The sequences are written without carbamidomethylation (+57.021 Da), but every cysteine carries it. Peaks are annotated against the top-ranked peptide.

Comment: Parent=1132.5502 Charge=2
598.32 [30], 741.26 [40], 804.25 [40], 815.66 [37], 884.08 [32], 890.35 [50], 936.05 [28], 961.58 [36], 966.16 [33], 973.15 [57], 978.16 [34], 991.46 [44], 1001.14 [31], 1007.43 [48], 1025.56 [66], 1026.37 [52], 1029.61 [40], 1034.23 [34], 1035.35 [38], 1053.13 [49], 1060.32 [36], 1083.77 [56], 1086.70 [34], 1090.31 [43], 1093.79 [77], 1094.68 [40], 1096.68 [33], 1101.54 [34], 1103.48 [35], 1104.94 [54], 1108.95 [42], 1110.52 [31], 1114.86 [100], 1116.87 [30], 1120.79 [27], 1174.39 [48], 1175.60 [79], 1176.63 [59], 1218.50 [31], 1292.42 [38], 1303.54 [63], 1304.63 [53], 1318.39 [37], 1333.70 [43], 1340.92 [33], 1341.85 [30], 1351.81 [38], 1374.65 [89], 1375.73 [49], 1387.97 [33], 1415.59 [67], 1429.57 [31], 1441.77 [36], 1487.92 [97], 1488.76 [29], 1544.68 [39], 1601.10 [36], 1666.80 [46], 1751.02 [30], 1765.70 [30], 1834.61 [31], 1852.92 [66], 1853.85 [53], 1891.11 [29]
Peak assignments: 598.32 is y5, 1175.60 is y10, 1303.54 is y11 +Q, 1374.65 is y12 +A, 1487.92 is y13 +I, 1601.10 is y14 +I, 890.35 is b8, 961.58 is b9 +A, 1351.81 is b12 +QYV, 1666.80 is b15 +DEA, 1852.92 is b16 +W, 1176.63 is y10 isotope, 1304.63 is y11 isotope, 1375.73 is y12 isotope, 1488.76 is y13 isotope, 1853.85 is b16 isotope
Possible peptides: {"SICESSIIAQYVDEAWPAPK": 0.90}
Chemical formula: C101H154N24O33S
Calculated mass: 2263.0831 Da
Mass error: +1.2 ppm
Intensity explained: 31%
Backbone bonds with an ion: 8 of 19
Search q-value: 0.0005
Source protein: glutathione transferase (KP509_30G007300, A0A8T2R113)
Position in protein: 62-81
Species: Ceratopteris richardii
Neutral mass: 2263.086 Da
Stretches of unproven order: S1-S6, Y11-V12, D13-A15, P17-K20

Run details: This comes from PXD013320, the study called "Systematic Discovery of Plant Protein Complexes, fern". Sample origin: Ceratopteris richardii. Native protein complexes of fern (Ceratopteris richardii) frond extract were separated by size exclusion chromatography to profile co-fractionating proteins. Runs are consecutive fractions of a single separation, with no treatment comparison. Proteins were subjected to digestion with trypsin. Acquired on Orbitrap Fusion. Fragment masses are of low resolution, good to about 0.5 m/z.